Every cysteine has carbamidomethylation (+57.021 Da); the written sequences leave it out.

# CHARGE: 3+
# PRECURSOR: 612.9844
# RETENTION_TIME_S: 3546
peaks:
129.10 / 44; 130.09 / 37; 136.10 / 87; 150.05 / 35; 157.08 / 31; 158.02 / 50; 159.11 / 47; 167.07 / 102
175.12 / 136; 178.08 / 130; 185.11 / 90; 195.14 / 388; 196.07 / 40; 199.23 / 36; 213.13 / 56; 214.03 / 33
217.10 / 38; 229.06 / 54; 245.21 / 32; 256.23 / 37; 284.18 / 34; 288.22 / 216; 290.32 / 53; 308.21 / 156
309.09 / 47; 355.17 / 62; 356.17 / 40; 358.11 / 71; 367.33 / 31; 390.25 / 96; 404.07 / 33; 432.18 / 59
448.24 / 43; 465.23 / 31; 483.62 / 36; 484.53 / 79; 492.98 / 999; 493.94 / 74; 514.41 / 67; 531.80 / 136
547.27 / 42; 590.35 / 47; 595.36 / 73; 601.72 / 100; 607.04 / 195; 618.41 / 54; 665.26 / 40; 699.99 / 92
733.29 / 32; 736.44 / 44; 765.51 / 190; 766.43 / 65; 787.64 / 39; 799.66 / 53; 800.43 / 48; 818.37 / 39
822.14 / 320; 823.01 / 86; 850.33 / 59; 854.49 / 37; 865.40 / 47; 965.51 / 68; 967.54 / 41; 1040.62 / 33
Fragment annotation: 492.98 -> y8 2+, 195.14 -> b2, 822.14 -> y14 2+, 765.51 -> y13 2+, 308.21 -> b3, 175.12 -> y1, 178.08 -> b2-NH3, 167.07 -> a2, 601.72 -> b11-H2O 2+ or b11-NH3 2+, 390.25 -> y3, 699.99 -> y12 2+, 618.41 -> y5
Likeliest peptide: GHLMADIDPLRLDNTR, 0.99
Mods: none; Chemical formula: C77H129N25O25S; Explained intensity: 48%; Bonds covered: 7 of 15; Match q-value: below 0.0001; Protein match: Multifunctional 2-oxoglutarate metabolism enzyme (kgd, A0R2B1); Protein positions: 381-396; Protein's organism: Mycolicibacterium smegmatis; Measured neutral mass: 1835.931 Da

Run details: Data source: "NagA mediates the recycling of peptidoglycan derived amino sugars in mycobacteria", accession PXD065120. The origin of the sample is Mycolicibacterium smegmatis. Conditions of this sample: material: whole cells; medium: Middlebrook 7H9; time: mid-exponential phase (OD600 0.8); genotype: wild type. Protein cleavage by trypsin. Recorded on Orbitrap Fusion. Fragment masses are of low resolution, good to about 0.5 m/z.